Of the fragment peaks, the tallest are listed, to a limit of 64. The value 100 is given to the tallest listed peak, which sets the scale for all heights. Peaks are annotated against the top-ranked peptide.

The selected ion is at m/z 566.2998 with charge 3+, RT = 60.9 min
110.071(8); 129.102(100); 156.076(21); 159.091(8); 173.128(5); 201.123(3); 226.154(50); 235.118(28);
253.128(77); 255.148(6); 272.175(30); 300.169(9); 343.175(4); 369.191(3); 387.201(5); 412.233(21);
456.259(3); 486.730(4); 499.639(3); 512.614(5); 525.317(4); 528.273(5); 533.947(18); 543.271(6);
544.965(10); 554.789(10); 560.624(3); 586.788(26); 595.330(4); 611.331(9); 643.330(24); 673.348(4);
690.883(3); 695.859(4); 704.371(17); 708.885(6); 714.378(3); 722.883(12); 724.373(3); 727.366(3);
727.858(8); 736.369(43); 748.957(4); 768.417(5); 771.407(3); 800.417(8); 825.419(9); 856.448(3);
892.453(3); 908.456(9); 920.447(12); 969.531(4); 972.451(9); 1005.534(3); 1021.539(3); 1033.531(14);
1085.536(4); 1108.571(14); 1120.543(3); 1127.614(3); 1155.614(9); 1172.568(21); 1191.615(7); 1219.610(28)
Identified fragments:
156.076 y1
253.128 y2
595.330 y5
724.373 y6
825.419 y7
972.451 y8
486.730 y8 2+
1085.536 y9
543.271 y9 2+
1172.568 y10
586.788 y10 2+
643.330 y11 2+
736.369 y12 2+
800.417 y13 2+
533.947 y13 3+
226.154 b2
412.233 b3
525.317 b4
673.348 b11 2+
722.883 b12 2+
771.407 b13 2+
235.118 y2-H2O
908.456 y8-CH4SO
1021.539 y9-CH4SO
1108.571 y10-CH4SO
554.789 y10-CH4SO 2+
611.331 y11-CH4SO 2+
704.371 y12-CH4SO 2+
727.366 y12-H2O 2+
727.858 y12-NH3 2+
768.417 y13-CH4SO 2+
544.965 precursor-CH4SO 3+
560.624 precursor-NH3 3+
173.128 internal IS-CO
201.123 internal IS
272.175 internal WI-CO
300.169 internal WI
369.191 internal WIS-H2O
387.201 internal WIS
110.071 H immonium
159.091 W immonium
First choice: PKWISIM[Oxidation]TERSVPH
Assignment confidence: 99%
Theoretical neutral mass: 1695.8767 Da
Error: +0.5 ppm
Share of listed intensity explained: 70%
Bonds covered: 12 of 13
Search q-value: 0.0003
Precursor neutral mass: 1695.878 Da
Order not fixed by the main ion series: R10-S11

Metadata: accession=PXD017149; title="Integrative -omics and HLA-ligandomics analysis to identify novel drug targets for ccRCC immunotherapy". The sample originates from Homo sapiens. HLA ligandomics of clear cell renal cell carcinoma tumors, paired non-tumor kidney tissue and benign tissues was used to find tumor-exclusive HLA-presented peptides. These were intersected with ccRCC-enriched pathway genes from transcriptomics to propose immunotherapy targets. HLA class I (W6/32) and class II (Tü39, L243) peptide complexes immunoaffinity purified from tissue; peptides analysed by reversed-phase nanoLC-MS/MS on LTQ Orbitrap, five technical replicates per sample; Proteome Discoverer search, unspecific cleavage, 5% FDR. Experimental condition: material: tumor tissue; clinical group: clear cell renal cell carcinoma; extract: HLA class II peptides (Tü39 and L243 immunoprecipitation). Protease: none. Acquisition details: instrument LTQ Orbitrap, fragmentation HCD.